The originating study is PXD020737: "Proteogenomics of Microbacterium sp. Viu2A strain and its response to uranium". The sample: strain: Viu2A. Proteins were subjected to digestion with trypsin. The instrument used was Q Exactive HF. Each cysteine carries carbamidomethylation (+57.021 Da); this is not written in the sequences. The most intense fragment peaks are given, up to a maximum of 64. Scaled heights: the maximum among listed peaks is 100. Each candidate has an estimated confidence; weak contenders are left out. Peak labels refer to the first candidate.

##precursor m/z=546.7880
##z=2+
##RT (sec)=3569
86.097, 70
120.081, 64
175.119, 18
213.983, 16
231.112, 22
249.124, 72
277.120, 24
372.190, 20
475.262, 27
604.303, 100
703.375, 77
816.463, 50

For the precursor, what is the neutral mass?
The neutral mass is 1091.561 Da, from (m/z − 1.00728) × 2.

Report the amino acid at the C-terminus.
Arginine, written R.

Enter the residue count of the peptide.
The peptide is 9 residues long.

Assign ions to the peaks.
175.119: y1; 475.262: y4; 604.303: y5; 703.375: y6; 816.463: y7; 277.120: b2; 372.190: b3-18; 249.124: a2; 86.097: immonium L/I; 120.081: immonium F

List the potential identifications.
EFLVENVSR
ID confidence: very high

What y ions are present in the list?
y1, y4, y5, y6 and y7.

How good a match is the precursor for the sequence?
Theoretical m/z 546.7878; mass error +0.3 ppm.

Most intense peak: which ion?
m/z 604.303 is assigned as y5, that is, the last 5 residues (ENVSR), charge 1+.

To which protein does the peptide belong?
1-deoxy-D-xylulose-5-phosphate synthase (dxs2, A0A4Y4B5Q2, Microbacterium maritypicum), residues 30 to 38; number of other genes with the same peptide: 1.